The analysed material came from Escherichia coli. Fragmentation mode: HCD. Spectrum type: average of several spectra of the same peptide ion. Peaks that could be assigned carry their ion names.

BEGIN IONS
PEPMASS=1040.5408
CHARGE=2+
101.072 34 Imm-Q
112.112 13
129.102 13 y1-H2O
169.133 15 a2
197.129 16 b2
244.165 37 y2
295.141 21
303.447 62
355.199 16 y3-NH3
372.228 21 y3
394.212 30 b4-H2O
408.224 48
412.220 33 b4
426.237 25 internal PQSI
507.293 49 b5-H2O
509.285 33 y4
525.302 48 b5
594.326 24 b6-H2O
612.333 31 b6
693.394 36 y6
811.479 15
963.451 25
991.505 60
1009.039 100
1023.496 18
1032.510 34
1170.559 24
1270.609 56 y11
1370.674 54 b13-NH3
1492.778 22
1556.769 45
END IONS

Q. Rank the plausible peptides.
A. VPQSISVVTAEEM[Oxidation]ALHQPK
Conf.: almost certain

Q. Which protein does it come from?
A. Ferrichrome outer membrane transporter/phage receptor (fhuA, P06971), residues 79 to 97.

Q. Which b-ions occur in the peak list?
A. b2, b4, b5 and b6.

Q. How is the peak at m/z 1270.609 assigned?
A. The peak at m/z 1270.609 is y11: the last 11 residues (TAEEMALHQPK), charge 1+.

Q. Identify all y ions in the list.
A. y2, y3, y4, y6 and y11.